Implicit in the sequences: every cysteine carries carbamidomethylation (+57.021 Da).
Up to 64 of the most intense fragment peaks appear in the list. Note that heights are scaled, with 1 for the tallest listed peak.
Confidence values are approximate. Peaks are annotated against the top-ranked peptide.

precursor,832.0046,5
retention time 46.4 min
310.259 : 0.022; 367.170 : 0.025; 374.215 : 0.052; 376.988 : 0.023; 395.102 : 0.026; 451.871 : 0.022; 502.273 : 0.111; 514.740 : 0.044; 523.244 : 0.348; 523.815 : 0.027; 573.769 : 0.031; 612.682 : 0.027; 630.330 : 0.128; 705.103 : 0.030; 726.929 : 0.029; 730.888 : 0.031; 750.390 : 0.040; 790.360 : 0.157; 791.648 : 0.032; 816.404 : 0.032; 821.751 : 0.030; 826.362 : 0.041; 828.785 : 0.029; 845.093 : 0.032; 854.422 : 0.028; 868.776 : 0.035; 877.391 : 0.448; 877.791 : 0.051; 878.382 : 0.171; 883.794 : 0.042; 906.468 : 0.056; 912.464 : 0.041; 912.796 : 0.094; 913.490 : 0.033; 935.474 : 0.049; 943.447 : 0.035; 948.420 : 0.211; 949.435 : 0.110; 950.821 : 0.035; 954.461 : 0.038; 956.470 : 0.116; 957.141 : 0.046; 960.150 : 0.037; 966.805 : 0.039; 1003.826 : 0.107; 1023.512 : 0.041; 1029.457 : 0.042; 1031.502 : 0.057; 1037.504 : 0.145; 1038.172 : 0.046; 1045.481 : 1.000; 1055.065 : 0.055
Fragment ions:
- 374.22: y3 +QAR
- 502.27: y4 +Q
- 630.33: y5 +Q
- 790.36: y6 +C
- 877.39: y7 +S
- 948.42: y8 +A
- 1045.48: y9 +P
- 523.24: y9^2
- 573.77: y10^2 +T
- 912.46: b26^3
- 1003.83: b28^3 +CN
- 1037.50: b29^3 +T
- 367.17: internal-HTAG
- 912.80: b26^3+i
Top candidate: ALASECAQHLSLPLRYVVVSHTAGSSCNTPASCQQQAR at M+1 (confidence 85%)
Modified residues: only the fixed ones | Theoretical neutral mass: 4153.9844 Da | Bond coverage: 9 of 37 | Species: Homo sapiens | Measured neutral mass: 4154.987 Da (M+1 peak) | Stretches of unproven order: A1-S26, C27-N28, Q36-R38

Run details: Species: Homo sapiens. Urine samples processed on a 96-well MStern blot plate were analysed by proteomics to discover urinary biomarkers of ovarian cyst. Sample conditions: material: urine; method: MStern blot, Q Exactive, 75 min gradient, DDA. Enzyme: trypsin. MS2 fragmentation method: HCD.